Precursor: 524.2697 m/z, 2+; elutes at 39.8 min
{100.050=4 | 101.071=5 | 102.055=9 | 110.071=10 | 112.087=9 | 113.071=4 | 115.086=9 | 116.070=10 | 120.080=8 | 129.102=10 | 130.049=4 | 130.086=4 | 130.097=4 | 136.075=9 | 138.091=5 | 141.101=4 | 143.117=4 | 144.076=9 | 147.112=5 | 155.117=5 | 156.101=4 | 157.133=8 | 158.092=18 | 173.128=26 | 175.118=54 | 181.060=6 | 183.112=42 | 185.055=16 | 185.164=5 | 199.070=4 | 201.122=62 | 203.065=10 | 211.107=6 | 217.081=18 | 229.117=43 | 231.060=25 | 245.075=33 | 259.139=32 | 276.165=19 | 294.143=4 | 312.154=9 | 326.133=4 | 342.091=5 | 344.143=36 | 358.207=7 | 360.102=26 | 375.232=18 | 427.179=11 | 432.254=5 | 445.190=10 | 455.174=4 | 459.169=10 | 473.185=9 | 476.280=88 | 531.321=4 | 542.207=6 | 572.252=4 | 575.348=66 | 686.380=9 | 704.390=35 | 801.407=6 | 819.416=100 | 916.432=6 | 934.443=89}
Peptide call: IDDEVTVTR
How sure: 99%
Modifications: none | Elemental formula: C43H74N12O18 | Theoretical neutral mass: 1046.5244 Da | Error: +0.4 ppm | Intensity explained: 77% | Bond coverage: 8 of 8 | Protein's organism: Brugia malayi | Precursor neutral mass: 1046.525 Da | Order not fixed by the main ion series: none
Peak labels: 102.055 is E immonium, 112.087 is R-NH3 immonium, 158.092 is y1-NH3, 175.118 is y1, 201.122 is a2, 203.065 is int. DD-CO, 211.107 is b2-H2O, 217.081 is int. DE-CO, 229.117 is b2, 231.060 is int. DD, 245.075 is int. DE, 259.139 is y2-NH3, 276.165 is y2, 326.133 is b3-H2O, 342.091 is int. DDE-H2O, 344.143 is b3, 358.207 is y3-NH3, 360.102 is int. DDE, 375.232 is y3, 445.190 is a4, 455.174 is b4-H2O, 459.169 is int. DDEV, 473.185 is b4, 476.280 is y4, 572.252 is b5, 575.348 is y5, 686.380 is y6-H2O, 704.390 is y6, 801.407 is y7-H2O, 819.416 is y7, 916.432 is y8-H2O, 934.443 is y8

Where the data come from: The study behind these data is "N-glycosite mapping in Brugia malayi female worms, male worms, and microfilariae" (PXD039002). Origin (species): Brugia malayi. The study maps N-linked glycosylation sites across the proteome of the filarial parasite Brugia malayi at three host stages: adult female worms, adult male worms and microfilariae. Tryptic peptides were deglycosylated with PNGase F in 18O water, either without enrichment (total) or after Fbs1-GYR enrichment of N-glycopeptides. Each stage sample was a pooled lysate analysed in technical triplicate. The sample: material: microfilariae; time: microfilariae; treatment: PNGase F deglycosylation in 18O water; extract: total tryptic peptides (no enrichment). enzyme=trypsin. Spectra were recorded on Q Exactive using HCD fragmentation.